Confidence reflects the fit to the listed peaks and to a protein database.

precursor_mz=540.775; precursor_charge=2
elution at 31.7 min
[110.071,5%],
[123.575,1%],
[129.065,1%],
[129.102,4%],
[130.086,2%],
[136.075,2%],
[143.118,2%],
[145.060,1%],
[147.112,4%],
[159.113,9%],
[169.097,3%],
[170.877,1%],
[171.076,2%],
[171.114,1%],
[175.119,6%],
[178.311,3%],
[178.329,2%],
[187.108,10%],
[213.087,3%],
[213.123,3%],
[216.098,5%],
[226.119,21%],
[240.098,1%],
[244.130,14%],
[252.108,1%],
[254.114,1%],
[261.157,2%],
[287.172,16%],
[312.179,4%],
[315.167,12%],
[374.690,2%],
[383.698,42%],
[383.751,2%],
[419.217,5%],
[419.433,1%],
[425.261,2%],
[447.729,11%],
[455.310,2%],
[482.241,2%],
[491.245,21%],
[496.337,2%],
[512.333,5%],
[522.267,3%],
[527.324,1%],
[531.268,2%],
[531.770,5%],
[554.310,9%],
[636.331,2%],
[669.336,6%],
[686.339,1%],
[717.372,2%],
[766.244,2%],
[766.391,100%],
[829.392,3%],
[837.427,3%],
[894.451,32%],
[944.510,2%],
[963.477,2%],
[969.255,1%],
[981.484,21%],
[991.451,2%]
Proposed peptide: VSGAPDELHR (99%)
Elemental formula: C45H73N15O16
Matched intensity: 85%
Cleavages seen: 9 of 9
Observed mass: 1079.535 Da
Cleavage: one end was not made by the enzyme
Fragment annotation: 110.071: immonium H, 129.065: internal-GA, 145.060: internal-SG, 159.113: a2, 169.097: b2-H2O, 175.119: y1, 187.108: b2, 213.087: internal-PD, 216.098: internal-SGA, 226.119: b3-H2O, 244.130: b3, 287.172: a4, 312.179: y2, 315.167: b4, 374.690: y6-H2O^2+, 383.698: y6^2+, 419.217: y7^2+, 425.261: y3, 447.729: y8^2+, 482.241: y9-H2O^2+, 491.245: y9^2+, 531.770: parent-H2O^2+, 554.310: y4, 669.336: y5, 766.391: y6, 837.427: y7, 894.451: y8, 963.477: y9-H2O, 981.484: y9

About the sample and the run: Organisms in this study: Yarrowia lipolytica and Rhodotorula toruloides. Peptides were produced with trypsin as the protease. Ions fragmented via HCD.